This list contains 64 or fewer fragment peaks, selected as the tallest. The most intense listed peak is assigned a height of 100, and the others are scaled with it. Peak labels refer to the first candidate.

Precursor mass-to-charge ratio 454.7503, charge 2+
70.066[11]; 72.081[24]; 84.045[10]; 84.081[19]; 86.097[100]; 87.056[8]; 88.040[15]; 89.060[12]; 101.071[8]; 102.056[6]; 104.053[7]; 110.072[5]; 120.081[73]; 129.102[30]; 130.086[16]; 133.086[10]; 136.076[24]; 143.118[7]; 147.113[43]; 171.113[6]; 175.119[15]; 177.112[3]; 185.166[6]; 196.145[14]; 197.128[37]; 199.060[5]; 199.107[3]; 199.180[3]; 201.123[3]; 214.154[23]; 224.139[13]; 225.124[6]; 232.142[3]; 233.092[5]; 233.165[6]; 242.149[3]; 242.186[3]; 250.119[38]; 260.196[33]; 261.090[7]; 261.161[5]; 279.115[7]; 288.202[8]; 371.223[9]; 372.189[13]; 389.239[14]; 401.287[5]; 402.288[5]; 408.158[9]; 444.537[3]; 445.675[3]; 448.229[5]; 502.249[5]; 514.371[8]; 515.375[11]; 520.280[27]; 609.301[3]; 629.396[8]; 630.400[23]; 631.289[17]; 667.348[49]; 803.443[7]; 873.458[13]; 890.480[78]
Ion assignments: [(147.113, "y1 +K"), (260.196, "y2 +L"), (389.239, "y3 +E"), (520.280, "y4 +M"), (667.348, "y5 +F"), (242.149, "b2 +QL"), (129.102, "y1-H2O"), (130.086, "y1-NH3"), (242.186, "y2-H2O"), (224.139, "b2-H2O"), (225.124, "b2-NH3"), (372.189, "b3-NH3"), (502.249, "b4-H2O"), (631.289, "b5-H2O"), (101.071, "a1"), (214.154, "a2"), (233.165, "LF-CO internal"), (261.090, "ME internal"), (261.161, "LF internal"), (279.115, "FM internal"), (408.158, "FME internal"), (84.045, "imm E-H2O"), (84.081, "imm K-NH3"), (86.097, "imm L/I"), (102.056, "imm E"), (104.053, "imm M"), (120.081, "imm F")]
Top hit: QLFMELK
Posterior probability: 99%
Formula: C42H69N9O11S
Precursor mass error: +2.6 ppm
Explained intensity: 55%
Cleavages seen: 5 of 6

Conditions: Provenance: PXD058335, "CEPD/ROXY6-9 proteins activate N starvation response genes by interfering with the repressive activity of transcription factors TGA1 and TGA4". Taxonomy: Arabidopsis thaliana. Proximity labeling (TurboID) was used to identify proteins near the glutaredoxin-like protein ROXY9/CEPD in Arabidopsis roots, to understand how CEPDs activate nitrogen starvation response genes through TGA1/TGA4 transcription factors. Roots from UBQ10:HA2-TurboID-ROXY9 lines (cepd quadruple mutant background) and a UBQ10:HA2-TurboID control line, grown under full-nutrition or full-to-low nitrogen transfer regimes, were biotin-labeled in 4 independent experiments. Experimental condition: strain: Col-0; material: root; treatment: biotin 150 µM, 1 h; extract: streptavidin pull-down of biotinylated proteins. Digestion enzyme: trypsin. The instrument used was Q Exactive HF. These are deconvoluted peaks, so an ion of higher charge, the precursor included, can appear at its 1+ m/z.